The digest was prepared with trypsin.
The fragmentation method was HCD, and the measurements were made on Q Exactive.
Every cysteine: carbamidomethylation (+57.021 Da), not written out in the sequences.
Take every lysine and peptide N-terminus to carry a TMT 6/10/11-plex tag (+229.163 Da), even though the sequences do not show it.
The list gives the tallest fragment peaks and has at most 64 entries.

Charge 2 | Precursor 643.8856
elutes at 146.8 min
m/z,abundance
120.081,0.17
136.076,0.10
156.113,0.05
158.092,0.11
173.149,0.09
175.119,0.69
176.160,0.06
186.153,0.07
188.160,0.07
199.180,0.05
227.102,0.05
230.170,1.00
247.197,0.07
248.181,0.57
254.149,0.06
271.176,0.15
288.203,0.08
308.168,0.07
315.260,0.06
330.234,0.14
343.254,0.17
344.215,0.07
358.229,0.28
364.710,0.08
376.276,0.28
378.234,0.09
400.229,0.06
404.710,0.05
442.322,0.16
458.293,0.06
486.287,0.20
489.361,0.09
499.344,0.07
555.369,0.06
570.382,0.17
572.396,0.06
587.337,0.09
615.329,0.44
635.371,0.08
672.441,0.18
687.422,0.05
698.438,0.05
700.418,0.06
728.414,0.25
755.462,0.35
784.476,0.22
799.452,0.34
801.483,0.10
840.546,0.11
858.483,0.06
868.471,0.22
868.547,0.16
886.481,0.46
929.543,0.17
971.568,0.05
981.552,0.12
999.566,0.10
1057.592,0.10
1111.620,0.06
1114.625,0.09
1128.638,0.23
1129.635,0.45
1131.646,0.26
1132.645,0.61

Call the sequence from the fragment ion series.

The precursor appears at m/z 643.8856 with charge 2+; its neutral mass is 1285.757 Da.

y series, read from the C-terminus, beginning at water plus a proton (19.018):
y1 175.119: +156.101 = R
y2 288.203: +113.084 = L/I
y ion 672.441: +384.238 = unidentified residues
y ion 801.483: +129.042 = E
y ion 929.543: +128.060 = Q
From the end of the y ladder to the whole peptide (MH+): 357.22 = Q with the terminal +229.16

Beginning at a proton (1.007), read the b ions from the N-terminus:
b1 358.229: +357.222 = Q with the terminal +229.16
b2 486.287: +128.058 = Q
b3 615.329: +129.042 = E
b4 728.414: +113.085 = L/I
b5 799.452: +71.038 = A
b6 886.481: +87.029 = S
b7 999.566: +113.085 = L/I
Mass difference, last b ion to MH+ minus H2O: 269.19 = tentatively L/I + R, order unknown

The peptide matched here is QQELASLLR; its mass is calculated as 1285.756 Da. The masses do not tell L from I, so that choice is not read from the ladders.

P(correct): 99%
Fragment matches: y1-17 at 158.092, y1 at 175.119, tag ion at 230.170, y2-17 at 271.176, y2 at 288.203, a1 at 330.234, b1 at 358.229, a2 at 458.293, b2 at 486.287, a3 at 587.337, b3 at 615.329, prec-17^2 at 635.371, y6 at 672.441, a4 at 700.418, b4 at 728.414, b5 at 799.452, y7 at 801.483, a6 at 858.483, b6-18 at 868.471, b6 at 886.481, y8 at 929.543, a7 at 971.568, b7-18 at 981.552, b7 at 999.566